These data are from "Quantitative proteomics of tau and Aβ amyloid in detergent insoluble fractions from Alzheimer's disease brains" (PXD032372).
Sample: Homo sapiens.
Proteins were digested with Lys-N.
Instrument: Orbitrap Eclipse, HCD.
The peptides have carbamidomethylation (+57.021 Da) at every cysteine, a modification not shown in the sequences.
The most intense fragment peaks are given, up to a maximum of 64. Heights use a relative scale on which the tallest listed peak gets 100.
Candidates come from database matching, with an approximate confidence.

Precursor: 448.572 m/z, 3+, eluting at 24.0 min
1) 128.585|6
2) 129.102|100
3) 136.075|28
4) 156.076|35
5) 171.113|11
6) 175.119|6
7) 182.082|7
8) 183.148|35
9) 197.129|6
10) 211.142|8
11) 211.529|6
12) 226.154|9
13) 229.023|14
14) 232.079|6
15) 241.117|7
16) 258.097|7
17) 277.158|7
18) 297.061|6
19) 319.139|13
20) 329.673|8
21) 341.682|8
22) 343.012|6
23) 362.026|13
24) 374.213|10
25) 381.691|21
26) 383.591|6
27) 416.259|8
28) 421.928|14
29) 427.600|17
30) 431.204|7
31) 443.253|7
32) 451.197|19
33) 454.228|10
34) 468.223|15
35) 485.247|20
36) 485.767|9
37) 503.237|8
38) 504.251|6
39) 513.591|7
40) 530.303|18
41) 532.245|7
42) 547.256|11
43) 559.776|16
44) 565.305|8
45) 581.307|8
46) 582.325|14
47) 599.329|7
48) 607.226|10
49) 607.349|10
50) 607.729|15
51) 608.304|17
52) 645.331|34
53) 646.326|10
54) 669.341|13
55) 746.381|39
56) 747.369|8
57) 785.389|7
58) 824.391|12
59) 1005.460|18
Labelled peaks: 136.08 imm Y, 182.08 y1, 226.15 b2, 319.14 y2, 381.69 y6²⁺, 454.23 int. PIGAD, 503.24 y9²⁺, 547.26 y4, 559.78 y10²⁺, 565.31 b6-NH3, 582.33 b6, 608.30 y11²⁺, 1005.46 y9
Possible identities:
1. KPIGADSKEVHY [90%]
Mods: none
Elemental formula: C60H94N16O19
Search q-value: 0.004
Protein: Four and a half LIM domains protein 1 (FHL1, Q13642)
Position in protein: 45-56
Species: Homo sapiens
Neutral mass: 1342.694 Da